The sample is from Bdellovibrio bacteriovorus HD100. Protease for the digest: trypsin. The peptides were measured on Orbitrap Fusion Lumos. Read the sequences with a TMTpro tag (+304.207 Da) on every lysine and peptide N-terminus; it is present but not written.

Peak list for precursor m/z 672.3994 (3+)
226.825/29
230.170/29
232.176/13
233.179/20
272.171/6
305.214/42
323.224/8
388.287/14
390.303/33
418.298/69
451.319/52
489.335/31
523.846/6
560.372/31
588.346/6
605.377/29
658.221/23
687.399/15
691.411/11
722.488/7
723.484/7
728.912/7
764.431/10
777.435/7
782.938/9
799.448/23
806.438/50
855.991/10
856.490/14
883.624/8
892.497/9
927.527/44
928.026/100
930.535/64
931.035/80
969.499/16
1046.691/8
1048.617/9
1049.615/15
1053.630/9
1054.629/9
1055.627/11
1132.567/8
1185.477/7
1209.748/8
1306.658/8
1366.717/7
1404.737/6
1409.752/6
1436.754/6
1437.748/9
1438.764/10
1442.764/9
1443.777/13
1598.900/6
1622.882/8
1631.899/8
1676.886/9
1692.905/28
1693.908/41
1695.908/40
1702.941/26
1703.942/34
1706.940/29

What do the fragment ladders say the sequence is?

For precursor m/z 672.3994 and charge 3+: neutral mass 2014.176 Da.

Series: y; read from: C-terminus; start: water plus a proton (19.018):
y1 451.319: +432.301 = K(+304.21)
y2 883.624: +432.305 = K(+304.21)
y3 1046.691: +163.067 = Y
y4 1209.748: +163.057 = Y
MH+ minus the last y ion: 805.44 = a gap, not read here

b series, read from the N-terminus, beginning at a proton (1.007):
b1 418.298: +417.291 = L/I with the terminal +304.21
b2 489.335: +71.037 = A
b3 560.372: +71.037 = A
b4 691.411: +131.039 = M
b5 806.438: +115.027 = D
b6 969.499: +163.061 = Y
b7 1132.567: +163.068 = Y
Gap from the last b ion to MH+ - H2O: 864.61 = perhaps K(+304.21) + K(+304.21)

IAAMDYYKK matches; calculated mass 2014.174 Da. The masses do not tell L from I, so that choice is not read from the ladders.

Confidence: firm, 99%
Labelled peaks: 305.214 cleaved tag, 390.303 a1, 418.298 b1, 451.319 y1, 489.335 b2, 523.846 y3 2+, 560.372 b3, 605.377 y4 2+, 691.411 b4, 782.938 b8 2+, 799.448 y8 2+, 806.438 b5, 883.624 y2, 969.499 b6, 1046.691 y3, 1132.567 b7, 1209.748 y4